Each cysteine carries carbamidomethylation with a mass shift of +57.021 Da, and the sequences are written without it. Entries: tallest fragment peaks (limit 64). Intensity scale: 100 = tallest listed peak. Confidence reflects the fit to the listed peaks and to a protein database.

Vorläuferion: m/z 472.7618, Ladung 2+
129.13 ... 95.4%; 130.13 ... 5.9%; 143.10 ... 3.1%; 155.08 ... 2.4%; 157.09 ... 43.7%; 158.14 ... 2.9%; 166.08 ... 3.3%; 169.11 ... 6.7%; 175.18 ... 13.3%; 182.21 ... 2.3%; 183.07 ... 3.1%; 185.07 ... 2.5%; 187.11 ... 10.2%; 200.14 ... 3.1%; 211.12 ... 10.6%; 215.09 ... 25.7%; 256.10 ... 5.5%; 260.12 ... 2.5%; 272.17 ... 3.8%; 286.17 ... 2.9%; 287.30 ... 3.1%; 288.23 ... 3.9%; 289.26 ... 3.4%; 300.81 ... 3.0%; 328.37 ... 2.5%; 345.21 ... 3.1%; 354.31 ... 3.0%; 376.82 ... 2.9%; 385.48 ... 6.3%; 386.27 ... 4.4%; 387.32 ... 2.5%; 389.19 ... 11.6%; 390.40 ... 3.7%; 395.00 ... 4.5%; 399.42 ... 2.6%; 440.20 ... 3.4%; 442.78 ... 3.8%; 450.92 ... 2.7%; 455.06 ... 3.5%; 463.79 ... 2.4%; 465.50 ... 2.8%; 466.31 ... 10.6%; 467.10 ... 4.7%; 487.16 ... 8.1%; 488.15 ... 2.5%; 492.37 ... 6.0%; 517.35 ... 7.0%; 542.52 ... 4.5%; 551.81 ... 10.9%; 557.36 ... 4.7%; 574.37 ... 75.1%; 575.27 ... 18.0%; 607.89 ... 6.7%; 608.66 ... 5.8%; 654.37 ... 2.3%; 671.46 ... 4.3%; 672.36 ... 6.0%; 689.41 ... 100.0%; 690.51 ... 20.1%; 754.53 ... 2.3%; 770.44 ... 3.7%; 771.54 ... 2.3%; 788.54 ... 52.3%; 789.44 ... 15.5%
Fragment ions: 689.41: y6 | 129.13: a2 | 574.37: y5 | 788.54: y7 | 157.09: b2 | 690.51: y6 13C | 575.27: y5 13C | 789.44: y7 13C | 175.18: y1 | 389.19: y3 | 517.35: y4 | 672.36: y6-NH3 | 557.36: y5-NH3 | 671.46: y6-H2O | 288.23: y2
Assignment: GVVDGQTIR 0.99
Modified residues: none | Theoretical neutral mass: 943.5087 Da | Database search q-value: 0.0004 | Protein: DnaJ domain-containing protein (KEC54_24030, A0A2N9AKA5) | Residues whose order the peaks leave open: G1-V2

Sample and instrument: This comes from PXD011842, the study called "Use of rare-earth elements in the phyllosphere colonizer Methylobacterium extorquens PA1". The sample was prepared from Methylorubrum extorquens PA1. For digestion, trypsin was used. For these measurements the instrument was Orbitrap Fusion and fragmentation was done by HCD. Fragment masses are of low resolution, good to about 0.5 m/z.